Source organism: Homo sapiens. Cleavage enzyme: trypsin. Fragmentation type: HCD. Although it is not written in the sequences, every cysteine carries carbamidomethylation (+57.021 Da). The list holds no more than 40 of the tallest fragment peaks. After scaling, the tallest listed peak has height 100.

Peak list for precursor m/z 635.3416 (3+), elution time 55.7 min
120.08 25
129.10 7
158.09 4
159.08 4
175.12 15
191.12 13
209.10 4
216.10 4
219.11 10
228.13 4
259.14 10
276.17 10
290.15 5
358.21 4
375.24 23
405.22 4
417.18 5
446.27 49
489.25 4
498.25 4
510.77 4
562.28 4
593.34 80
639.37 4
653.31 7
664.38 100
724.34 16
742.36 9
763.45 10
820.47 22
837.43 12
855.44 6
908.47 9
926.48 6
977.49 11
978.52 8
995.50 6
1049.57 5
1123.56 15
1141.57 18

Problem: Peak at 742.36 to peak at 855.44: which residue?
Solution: Peak-to-peak difference 113.08; matches leucine or isoleucine (L/I), residue mass 113.08.

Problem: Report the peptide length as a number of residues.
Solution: Its length is 19 residues.

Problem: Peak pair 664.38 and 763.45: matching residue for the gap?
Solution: Here the gap is 99.07, a match for valine (V) with its residue mass of 99.07.

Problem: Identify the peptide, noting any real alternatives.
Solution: ESAFVHAIASAGVAFAVTR, 0.99

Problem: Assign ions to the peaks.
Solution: 175.12 is y1 | 276.17 is y2 | 375.24 is y3 | 446.27 is y4 | 593.34 is y5 | 664.38 is y6 | 763.45 is y7 | 820.47 is y8 | 1049.57 is y11 | 742.36 is b7 | 855.44 is b8 | 926.48 is b9 | 1141.57 is b12 | 158.09 is y1-NH3 | 259.14 is y2-NH3 | 358.21 is y3-NH3 | 417.18 is b4-H2O | 653.31 is b6-H2O | 724.34 is b7-H2O | 837.43 is b8-H2O | 908.47 is b9-H2O | 995.50 is b10-H2O | 498.25 is b10-H2O²⁺ | 1123.56 is b12-H2O | 562.28 is b12-H2O²⁺ | 159.08 is int SA | 191.12 is int AF-CO | 209.10 is int HA | 216.10 is int SAG | 219.11 is int AF | 228.13 is int AGV | 290.15 is int AFA | 120.08 is Imm-F

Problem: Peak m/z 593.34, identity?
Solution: m/z: 593.34 | Ion: y5 | Description: the last 5 residues (FAVTR), charge 1+

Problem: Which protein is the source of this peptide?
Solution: Proto-oncogene Wnt-3 (WNT3, P56703), residues 111 to 129 (other genes whose proteins hold it: 1).